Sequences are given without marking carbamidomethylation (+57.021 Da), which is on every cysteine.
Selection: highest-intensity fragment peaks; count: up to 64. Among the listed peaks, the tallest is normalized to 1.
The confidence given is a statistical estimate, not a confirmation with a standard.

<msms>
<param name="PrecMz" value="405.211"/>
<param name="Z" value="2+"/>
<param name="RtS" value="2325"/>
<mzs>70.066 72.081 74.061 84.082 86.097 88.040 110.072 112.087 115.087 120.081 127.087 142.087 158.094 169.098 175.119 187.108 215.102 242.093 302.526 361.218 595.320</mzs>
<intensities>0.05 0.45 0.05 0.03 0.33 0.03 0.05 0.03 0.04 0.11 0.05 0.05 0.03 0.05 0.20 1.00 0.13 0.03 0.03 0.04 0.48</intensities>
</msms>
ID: DVSFSVR (prob. 0.75) / another sequence or form (prob. 0.25)
Annotation:
- 175.12: y1
- 361.22: y3
- 595.32: y5
- 215.10: b2
- 158.09: y1-NH3
- 88.04: a1
- 187.11: a2
- 72.08: imm. V
- 112.09: imm. R-NH3
- 120.08: imm. F

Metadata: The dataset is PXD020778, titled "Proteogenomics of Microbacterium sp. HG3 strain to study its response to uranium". Taxon: Microbacterium sp. Sample conditions: strain: HG3. Proteins were proteolysed with trypsin. Measured on Q Exactive HF.